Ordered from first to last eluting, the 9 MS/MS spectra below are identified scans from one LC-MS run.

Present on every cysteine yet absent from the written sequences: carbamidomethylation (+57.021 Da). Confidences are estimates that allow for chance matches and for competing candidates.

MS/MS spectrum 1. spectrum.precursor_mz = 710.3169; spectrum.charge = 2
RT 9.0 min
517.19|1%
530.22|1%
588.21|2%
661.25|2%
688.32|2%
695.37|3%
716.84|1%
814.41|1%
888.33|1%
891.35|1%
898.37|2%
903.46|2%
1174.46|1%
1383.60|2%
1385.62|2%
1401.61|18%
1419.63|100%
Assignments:
- 695.37: y6
- 903.46: y8 +AH
- 588.21: b5
- 888.33: b7 +HY
- 1174.46: b10 +NAT
- 814.41: y7-H2O
- 1419.63: parent
Putative IDs: {"EEEEAHYNATVK": 0.90}
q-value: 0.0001; Protein match: HIG1 domain-containing protein (PDIGIT_LOCUS3996, A0A9W4XGN4)

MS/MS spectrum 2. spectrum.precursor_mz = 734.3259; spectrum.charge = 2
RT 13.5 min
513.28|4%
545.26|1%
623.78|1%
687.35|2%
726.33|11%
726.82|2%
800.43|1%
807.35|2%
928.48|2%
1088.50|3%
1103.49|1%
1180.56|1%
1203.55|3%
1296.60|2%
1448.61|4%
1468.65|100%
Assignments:
- 807.35: y7
- 1088.50: y10 +PLA
- 1203.55: y11 +D
Putative IDs: {"YTDPLADGDGCKR": 0.90}
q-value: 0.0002; Protein match: 1,3-beta-glucanosyltransferase (PDIGIT_LOCUS15504, A0A9W4UVM2)

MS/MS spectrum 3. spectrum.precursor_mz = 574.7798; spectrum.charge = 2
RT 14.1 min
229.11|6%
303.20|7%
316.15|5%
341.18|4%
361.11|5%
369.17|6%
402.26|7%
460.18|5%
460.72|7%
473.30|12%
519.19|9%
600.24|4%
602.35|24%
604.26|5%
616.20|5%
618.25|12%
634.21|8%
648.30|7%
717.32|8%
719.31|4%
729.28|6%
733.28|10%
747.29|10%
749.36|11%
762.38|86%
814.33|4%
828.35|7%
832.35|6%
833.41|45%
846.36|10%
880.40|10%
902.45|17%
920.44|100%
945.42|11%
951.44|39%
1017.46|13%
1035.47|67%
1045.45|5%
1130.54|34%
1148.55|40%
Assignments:
- 303.20: y3 +VGK
- 402.26: y4 +V
- 473.30: y5 +A
- 602.35: y6 +E
- 762.38: y7 +C
- 833.41: y8 +A
- 920.44: y9 +S
- 460.72: y9^2+
- 1035.47: y10 +D
- 229.11: b2 +LD
- 316.15: b3 +S
- 747.29: b7
- 846.36: b8 +V
- 945.42: b9 +V
- 1017.46: y10-H2O
- 369.17: b4-H2O
- 729.28: b7-H2O
- 828.35: b8-H2O
- 1148.55: parent
- 361.11: int ACE
- 460.18: int CEAV
Putative IDs: {"LDSACEAVVGK": 0.99}
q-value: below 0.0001; Protein match: V-type proton ATPase subunit C (PDIGIT_LOCUS7317, A0A9W4UE56)

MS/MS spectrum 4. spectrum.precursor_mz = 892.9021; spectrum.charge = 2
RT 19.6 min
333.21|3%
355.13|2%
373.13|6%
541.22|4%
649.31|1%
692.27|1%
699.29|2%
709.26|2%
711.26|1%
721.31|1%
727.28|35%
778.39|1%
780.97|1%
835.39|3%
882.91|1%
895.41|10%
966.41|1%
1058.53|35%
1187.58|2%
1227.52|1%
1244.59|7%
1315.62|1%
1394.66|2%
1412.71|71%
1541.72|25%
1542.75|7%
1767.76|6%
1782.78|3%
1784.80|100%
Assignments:
- 333.21: y3 +SVK
- 1058.53: y10
- 1187.58: y11 +E
- 1244.59: y12 +G
- 1315.62: y13 +A
- 1412.71: y14 +P
- 1541.72: y15 +E
- 835.39: y16^2+ +Q
- 373.13: b3 +DQE
- 541.22: b5 +PA
- 727.28: b7 +GE
- 966.41: b10 +PAA
- 649.31: y13-H2O^2+
- 1394.66: y14-H2O
- 709.26: b7-H2O
- 699.29: a7
- 1784.80: parent
Putative IDs: {"DQEPAGEPAAEEEVSVK": 0.99}
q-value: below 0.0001; Protein match: RRM domain-containing protein (PDIGIT_LOCUS11785, A0A9W4UNQ6)

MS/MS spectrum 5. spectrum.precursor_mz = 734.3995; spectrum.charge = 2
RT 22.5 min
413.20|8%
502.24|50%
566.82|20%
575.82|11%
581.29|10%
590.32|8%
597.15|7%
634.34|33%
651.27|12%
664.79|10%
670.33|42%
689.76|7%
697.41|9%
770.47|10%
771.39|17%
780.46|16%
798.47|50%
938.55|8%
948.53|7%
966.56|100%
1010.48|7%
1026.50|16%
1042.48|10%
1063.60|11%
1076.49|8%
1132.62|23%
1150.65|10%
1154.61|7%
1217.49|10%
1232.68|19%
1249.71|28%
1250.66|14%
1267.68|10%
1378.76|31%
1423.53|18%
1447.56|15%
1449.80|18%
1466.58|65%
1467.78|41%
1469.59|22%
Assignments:
- 502.24: y5
- 670.33: y7 +PA
- 771.39: y8 +T
- 1026.50: y11 +PSA
- 1154.61: y12 +K
- 1267.68: y13 +I
- 634.34: y13^2+
- 697.41: b7
- 798.47: b8 +T
- 966.56: b10 +PA
- 1063.60: b11 +P
- 1150.65: b12 +S
- 575.82: b12^2+
- 1249.71: b13 +V
- 1378.76: b14 +E
- 1250.66: y13-NH3
- 780.46: b8-H2O
- 948.53: b10-H2O
- 1132.62: b12-H2O
- 566.82: b12-H2O^2+
- 1232.68: b13-NH3
- 770.47: a8
- 413.20: int PSVE
- 581.29: int PAPSVE
Putative IDs: {"SIIKPSATPAPSVEA": 0.99}
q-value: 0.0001; Protein match: Ribosomal protein S16 (PDIGIT_LOCUS3129, A0A9W4XFS2)

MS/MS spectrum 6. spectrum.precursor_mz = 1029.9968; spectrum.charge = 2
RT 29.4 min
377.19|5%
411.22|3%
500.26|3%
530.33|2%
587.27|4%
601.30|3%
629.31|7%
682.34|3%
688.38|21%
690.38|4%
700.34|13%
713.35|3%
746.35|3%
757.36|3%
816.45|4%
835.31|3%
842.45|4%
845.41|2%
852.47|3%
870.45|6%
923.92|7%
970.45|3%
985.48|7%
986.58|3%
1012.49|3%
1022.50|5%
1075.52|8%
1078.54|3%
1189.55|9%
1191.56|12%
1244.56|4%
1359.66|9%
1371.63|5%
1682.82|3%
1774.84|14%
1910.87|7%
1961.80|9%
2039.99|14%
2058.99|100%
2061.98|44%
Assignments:
- 377.19: y3 +AMR
- 688.38: y6 +PTI
- 816.45: y7 +Q
- 1189.55: y10 +DEE
- 1359.66: y12 +GL
- 923.92: y17^2+
- 500.26: b5
- 629.31: b6 +E
- 700.34: b7 +A
- 757.36: b8 +G
- 870.45: b9 +L
- 985.48: b10 +D
- 1371.63: b13 +EEQ
- 1682.82: b16 +PTI
- 411.22: b4-H2O
- 682.34: b7-H2O
- 2058.99: parent
Putative IDs: {"VISEAEAGLDEEQPTIAMR": 0.99}
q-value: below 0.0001; Protein match: Phosphoinositide phospholipase C (PDIGIT_LOCUS14210, A0A9W4UTS9)

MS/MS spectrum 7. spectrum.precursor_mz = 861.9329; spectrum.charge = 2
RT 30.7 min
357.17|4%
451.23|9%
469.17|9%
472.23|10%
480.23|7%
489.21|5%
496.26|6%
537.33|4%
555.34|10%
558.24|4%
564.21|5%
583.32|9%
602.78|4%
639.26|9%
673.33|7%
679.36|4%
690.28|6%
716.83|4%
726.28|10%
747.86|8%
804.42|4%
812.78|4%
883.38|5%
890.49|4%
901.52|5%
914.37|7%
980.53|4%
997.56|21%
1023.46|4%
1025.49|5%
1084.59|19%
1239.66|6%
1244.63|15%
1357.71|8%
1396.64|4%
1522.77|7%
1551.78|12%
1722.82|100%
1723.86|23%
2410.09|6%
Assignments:
- 997.56: y10
- 1084.59: y11 +S
- 1244.63: y12 +C
- 1357.71: y13 +L
- 679.36: y13^2+
- 639.26: b5
- 980.53: y10-NH3
Putative IDs: {"MAYLCSPGNPTGTLLK": 0.90}
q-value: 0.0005; Protein match: histidinol-phosphate transaminase (PDIGIT_LOCUS3532, A0A9W4U6T6)

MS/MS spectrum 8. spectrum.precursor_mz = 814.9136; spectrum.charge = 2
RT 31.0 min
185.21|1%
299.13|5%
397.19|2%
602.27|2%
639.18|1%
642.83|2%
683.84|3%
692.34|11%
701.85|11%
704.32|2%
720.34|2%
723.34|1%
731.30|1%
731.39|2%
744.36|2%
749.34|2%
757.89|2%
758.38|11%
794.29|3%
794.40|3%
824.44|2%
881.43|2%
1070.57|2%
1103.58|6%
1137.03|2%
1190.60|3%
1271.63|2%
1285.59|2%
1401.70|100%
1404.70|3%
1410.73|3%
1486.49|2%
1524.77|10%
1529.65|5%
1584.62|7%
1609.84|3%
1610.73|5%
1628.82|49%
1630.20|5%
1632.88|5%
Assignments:
- 731.39: y6
- 1103.58: y9 +PQF
- 1190.60: y10 +S
- 1401.70: y12 +PN
- 757.89: y13^2+ +L
- 692.34: y12-H2O^2+
- 881.43: b8-NH3
- 1628.82: parent
- 299.13: int PNS
Putative IDs: {"NLPNSPQFNEDLLK": 0.90}
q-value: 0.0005; Protein match: Integral membrane protein-like protein (PDIGIT_LOCUS8785, A0A9W4UGV3)

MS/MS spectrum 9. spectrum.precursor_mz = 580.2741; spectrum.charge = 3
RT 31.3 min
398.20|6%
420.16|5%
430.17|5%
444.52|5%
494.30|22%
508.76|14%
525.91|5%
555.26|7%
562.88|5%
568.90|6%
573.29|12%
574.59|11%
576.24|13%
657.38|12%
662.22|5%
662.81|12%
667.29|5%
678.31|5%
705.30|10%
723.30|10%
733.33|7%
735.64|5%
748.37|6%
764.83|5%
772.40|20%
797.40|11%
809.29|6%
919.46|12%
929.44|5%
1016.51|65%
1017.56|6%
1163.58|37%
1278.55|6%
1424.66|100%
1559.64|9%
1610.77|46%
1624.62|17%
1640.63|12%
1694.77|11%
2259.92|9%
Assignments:
- 494.30: y4
- 657.38: y5 +Y
- 772.40: y6 +D
- 919.46: y7 +F
- 1016.51: y8 +P
- 508.76: y8^2+
- 1163.58: y9 +F
- 1424.66: y11 +TC
- 1610.77: y13 +SV
- 576.24: b6
- 723.30: b7 +F
- 573.29: y9-H2O^2+
- 398.20: b5-H2O
- 705.30: b7-H2O
- 574.59: parent-NH3^3+
Putative IDs: {"GASVTCFPFDYPIHK": 0.99}
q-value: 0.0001; Protein match: Carbamoyl phosphate synthase arginine-specific small chain (PDIGIT_LOCUS10055, A0A9W4XM21)

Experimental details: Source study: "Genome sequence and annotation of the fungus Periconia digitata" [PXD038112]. Sample organism: Periconia digitata. Recorded for this sample: strain: Y3 (CNCM I-4278); material: mycelium. Peptides were produced with trypsin as the protease. The measurements were made on timsTOF Pro.